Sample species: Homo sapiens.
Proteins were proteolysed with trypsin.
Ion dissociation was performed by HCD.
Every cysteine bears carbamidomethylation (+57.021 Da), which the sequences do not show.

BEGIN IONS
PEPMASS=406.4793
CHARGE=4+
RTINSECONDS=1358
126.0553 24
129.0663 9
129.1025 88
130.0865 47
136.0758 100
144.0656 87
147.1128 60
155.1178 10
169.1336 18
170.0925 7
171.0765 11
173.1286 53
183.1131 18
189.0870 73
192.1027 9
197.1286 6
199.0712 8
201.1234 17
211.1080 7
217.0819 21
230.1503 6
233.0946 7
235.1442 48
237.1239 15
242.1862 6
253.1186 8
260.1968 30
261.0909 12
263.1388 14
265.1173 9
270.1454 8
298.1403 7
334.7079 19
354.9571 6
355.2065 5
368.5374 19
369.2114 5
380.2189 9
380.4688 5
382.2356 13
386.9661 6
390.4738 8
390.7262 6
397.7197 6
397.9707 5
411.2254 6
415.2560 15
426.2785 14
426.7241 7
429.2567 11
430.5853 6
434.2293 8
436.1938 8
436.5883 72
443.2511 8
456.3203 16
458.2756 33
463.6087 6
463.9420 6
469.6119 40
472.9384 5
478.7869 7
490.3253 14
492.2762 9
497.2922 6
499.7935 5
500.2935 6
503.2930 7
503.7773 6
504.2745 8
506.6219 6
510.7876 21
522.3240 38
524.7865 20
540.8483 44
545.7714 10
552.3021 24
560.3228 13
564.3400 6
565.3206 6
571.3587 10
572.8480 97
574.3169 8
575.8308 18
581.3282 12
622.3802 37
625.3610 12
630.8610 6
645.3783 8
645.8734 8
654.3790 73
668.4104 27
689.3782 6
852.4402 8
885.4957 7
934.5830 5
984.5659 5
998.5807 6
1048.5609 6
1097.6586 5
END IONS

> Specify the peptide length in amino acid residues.
Residues: 14.

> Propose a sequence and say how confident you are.
1. DTVYTKGRVM[Oxidation]PVLK | confident, 99%

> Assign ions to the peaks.
147.1128 -> y1; 260.1968 -> y2; 456.3203 -> y4; 458.2756 -> y8(2+); 522.3240 -> y9(2+); 572.8480 -> y10(2+); 382.2356 -> y10(3+); 654.3790 -> y11(2+); 436.5883 -> y11(3+); 469.6119 -> y12(3+); 503.2930 -> y13(3+); 217.0819 -> b2; 129.1025 -> y1-H2O; 130.0865 -> y1-NH3; 242.1862 -> y2-H2O; 426.2785 -> y8-CH4SO(2+); 490.3253 -> y9-CH4SO(2+); 540.8483 -> y10-CH4SO(2+); 564.3400 -> y10-NH3(2+); 622.3802 -> y11-CH4SO(2+); 645.3783 -> y11-H2O(2+); 199.0712 -> b2-H2O; 298.1403 -> b3-H2O; 189.0870 -> a2; 169.1336 -> int PV-CO; 173.1286 -> int TV-CO; 183.1131 -> int TV-H2O; 197.1286 -> int PV; 201.1234 -> int TV; 230.1503 -> int TK; 235.1442 -> int VY-CO; 237.1239 -> int YT-CO; 263.1388 -> int VY; 265.1173 -> int YT; 136.0758 -> immonium Y

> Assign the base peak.
Peak m/z 136.0758 -> immonium Y: the immonium ion of tyrosine.

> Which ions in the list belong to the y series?
y1, y2, y4, y8, y9, y10, y11, y12 and y13.

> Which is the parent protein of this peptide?
Beta-casein (CSN2, P05814), residues 106 to 119.

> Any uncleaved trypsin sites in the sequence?
2 missed, following K6 and R8.